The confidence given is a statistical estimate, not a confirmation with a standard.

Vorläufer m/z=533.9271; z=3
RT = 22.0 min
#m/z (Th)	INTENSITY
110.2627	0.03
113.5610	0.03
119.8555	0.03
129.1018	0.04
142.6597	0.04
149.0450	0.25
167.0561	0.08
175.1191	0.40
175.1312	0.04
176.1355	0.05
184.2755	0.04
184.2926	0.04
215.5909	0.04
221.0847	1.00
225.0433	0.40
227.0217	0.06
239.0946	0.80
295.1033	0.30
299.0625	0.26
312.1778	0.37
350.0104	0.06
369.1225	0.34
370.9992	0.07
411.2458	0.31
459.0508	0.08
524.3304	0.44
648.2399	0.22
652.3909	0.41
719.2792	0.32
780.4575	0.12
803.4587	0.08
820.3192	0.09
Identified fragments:
175.1191,y1
312.1778,y2
411.2458,y3
524.3304,y4
652.3909,y5
648.2399,b5
719.2792,b6
820.3192,b7
Ranking:
1. RM[Oxidation]NDDATQQLVHR (high)
Calculated mass: 1598.7583 Da; Error: +0.7 ppm; Intensity explained: 38%; From protein: Copine-4 (CPNE4, Q96A23); Location: 183-195; Protein's organism: Homo sapiens; Neutral mass: 1598.759 Da

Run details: Species: Homo sapiens. Method used for fragmentation: HCD.